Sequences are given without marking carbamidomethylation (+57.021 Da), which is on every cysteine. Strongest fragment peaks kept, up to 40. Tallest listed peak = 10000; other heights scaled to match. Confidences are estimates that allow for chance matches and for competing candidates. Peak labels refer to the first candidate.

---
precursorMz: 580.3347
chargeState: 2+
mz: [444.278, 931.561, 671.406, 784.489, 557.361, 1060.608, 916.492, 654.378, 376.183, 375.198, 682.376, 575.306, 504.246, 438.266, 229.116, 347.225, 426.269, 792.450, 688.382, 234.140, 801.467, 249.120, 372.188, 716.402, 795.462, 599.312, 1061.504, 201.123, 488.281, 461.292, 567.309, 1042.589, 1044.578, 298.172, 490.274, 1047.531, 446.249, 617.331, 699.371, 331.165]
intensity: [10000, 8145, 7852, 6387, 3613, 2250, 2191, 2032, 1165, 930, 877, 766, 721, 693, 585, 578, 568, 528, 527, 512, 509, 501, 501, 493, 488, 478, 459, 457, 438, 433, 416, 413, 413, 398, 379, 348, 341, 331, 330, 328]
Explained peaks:
* 234.140 = y2 +SK
* 347.225 = y3 +I
* 444.278 = y4 +P
* 557.361 = y5 +L
* 671.406 = y6 +N
* 784.489 = y7 +L
* 931.561 = y8 +F
* 1060.608 = y9 +E
* 229.116 = b2 +VE
* 376.183 = b3 +F
* 716.402 = b6 +LNL
* 426.269 = y4-18
* 654.378 = y6-17
* 1042.589 = y9-18
* 699.371 = b6-17
* 201.123 = a2
* 298.172 = int. PIS
* 375.198 = int. FLN
* 438.266 = int. LNLP
* 488.281 = int. FLNL
Proposed sequence: VEFLNLPISK (secure, 99%)
Mods: none
Calculated monoisotopic mass: 1158.6649 Da
Intensity explained: 81%
Cleavages seen: 8 of 9
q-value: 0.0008
Protein match: Pseudouridine-5'-phosphatase (Pudp, Q9D5U5)
Protein positions: 67-76
Protein's organism: Mus musculus
Observed mass: 1158.655 Da
Peptide ends: one end was not made by the enzyme
Stretches of unproven order: S9-K10

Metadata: Sample from Mus musculus. Sample conditions: material: sperm from caudal epididymis; time: 8 weeks old; multiplexed genotypes: Tmem232 knockout and wild type. Digest: trypsin. The measurements were made on timsTOF Pro. Peaks come from MaxQuant's processed lists, in which most multiply charged fragments are given as 1+.